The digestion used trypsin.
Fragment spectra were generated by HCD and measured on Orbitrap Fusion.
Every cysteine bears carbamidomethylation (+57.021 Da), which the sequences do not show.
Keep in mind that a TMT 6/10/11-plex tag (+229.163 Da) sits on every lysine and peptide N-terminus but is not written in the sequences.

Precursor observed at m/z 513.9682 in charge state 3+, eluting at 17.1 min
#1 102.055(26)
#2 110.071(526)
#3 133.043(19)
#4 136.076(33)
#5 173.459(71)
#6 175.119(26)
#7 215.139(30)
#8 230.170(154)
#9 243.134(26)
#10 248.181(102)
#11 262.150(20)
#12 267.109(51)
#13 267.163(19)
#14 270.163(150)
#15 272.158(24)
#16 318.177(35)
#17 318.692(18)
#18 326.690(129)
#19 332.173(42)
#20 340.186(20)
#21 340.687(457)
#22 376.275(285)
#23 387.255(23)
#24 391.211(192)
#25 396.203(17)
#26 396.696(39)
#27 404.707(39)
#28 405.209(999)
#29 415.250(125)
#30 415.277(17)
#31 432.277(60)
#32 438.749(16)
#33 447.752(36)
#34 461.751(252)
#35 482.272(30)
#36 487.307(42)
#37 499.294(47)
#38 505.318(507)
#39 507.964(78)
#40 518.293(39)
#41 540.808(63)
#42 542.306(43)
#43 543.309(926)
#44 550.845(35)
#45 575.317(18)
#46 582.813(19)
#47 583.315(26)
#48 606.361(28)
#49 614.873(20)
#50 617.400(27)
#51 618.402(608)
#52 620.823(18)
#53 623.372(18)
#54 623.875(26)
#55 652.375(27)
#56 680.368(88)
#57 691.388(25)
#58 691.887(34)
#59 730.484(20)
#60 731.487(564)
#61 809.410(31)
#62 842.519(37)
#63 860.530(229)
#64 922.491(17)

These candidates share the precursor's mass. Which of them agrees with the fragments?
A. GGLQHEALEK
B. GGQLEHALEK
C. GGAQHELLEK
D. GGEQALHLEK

C fits best.

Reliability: almost certain
Fragment assignments: 405.209 b6++, 543.309 b4, 618.402 y3, 731.487 y4, 110.071 Imm-H, 505.318 y2, 340.687 b5++, 376.275 y1, 461.751 b7++, 860.530 y5, 230.170 tag ion, 415.250 b3, 680.368 b5, 507.964 p-H2O+++, 267.109 internal HE, 499.294 y6++, 487.307 y2-H2O, 332.173 b5-NH3++, 396.696 b6-NH3++, 518.293 b8++, 842.519 y5-H2O, 809.410 b6, 215.139 internal EL-CO, 652.375 a5, 243.134 internal EL, 583.315 b9++ M+1, 102.055 Imm-E, 387.255 a3, 582.813 b9++, 396.203 b6-H2O++, 922.491 b7